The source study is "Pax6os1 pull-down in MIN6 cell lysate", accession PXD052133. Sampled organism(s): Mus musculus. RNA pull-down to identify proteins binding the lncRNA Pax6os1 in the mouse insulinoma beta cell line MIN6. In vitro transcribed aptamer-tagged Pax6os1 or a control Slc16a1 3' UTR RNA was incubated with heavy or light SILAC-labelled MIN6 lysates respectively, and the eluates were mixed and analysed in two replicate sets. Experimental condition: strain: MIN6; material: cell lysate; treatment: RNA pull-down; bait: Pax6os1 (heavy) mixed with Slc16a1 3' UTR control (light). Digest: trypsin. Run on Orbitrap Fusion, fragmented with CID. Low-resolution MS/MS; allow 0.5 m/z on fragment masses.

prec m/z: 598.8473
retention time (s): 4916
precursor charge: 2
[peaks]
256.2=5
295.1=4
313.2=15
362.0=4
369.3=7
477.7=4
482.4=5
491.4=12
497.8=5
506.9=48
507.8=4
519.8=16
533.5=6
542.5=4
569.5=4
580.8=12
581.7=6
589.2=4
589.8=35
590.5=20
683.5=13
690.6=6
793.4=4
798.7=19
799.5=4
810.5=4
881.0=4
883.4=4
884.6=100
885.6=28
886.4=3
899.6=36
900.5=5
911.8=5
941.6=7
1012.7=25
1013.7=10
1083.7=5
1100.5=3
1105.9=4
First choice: IALTDNSLIAR[+10.0083] (near certain, 99%)
Mods: a heavy SILAC label on R11 | Chemical formula: C45[13C]6H91N11[15N]4O17 | Share of listed intensity explained: 44% | Protein: Large ribosomal subunit protein uL30 (Rpl7, P14148) | Protein's organism: Mus musculus | Stretches of unproven order: A10-R11
Ion assignments:
256.2	y2
369.3	y3
482.4	y4
506.9	y9^2+
542.5	y10^2+
569.5	y5
589.8	precursor-18^2+
683.5	y6
798.7	y7
799.5	y7 M+1
810.5	b8-18
899.6	y8
900.5	y8 M+1
941.6	b9
1012.7	y9 or b10
1083.7	y10